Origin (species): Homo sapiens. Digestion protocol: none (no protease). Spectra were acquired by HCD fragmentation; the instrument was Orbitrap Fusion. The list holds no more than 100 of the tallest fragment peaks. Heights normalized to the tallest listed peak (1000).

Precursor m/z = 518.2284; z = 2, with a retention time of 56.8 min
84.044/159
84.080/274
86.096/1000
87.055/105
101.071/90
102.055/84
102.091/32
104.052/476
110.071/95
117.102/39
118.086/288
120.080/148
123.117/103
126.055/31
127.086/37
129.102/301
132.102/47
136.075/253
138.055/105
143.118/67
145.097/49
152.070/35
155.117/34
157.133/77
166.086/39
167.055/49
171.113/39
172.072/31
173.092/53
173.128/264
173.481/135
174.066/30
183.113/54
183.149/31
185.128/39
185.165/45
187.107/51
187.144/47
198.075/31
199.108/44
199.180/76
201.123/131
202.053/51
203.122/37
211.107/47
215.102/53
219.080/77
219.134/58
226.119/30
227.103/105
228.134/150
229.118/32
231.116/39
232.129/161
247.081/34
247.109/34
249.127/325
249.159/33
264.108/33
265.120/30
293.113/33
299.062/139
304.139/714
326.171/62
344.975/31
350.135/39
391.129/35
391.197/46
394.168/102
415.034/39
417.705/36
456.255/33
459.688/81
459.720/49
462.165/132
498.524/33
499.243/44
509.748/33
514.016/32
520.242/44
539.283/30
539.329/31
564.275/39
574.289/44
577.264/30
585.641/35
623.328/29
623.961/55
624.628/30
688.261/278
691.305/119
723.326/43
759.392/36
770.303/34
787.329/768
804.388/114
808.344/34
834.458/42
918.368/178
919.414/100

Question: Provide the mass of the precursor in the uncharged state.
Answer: Using (m/z − 1.00728) × 2, the mass is 1034.442 Da.

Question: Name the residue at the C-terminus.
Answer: Valine, symbol V.

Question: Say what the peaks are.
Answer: y1 at 118.086 | y2 at 249.127 | y5 at 574.289 | b2 at 219.080 | b4 at 462.165 | b6 at 688.261 | b7 at 787.329 | b8 at 918.368 | y2-18 at 231.116 | b7-64 at 723.326 | b7-17 at 770.303 | int(PEV) at 326.171 | int(M(ox)QD) at 391.129 | imm(E-18) at 84.044 | imm(Q) at 101.071 | imm(E) at 102.055 | imm(M) at 104.052

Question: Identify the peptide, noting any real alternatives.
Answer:
#1 AM(ox)QDPEVMV, confident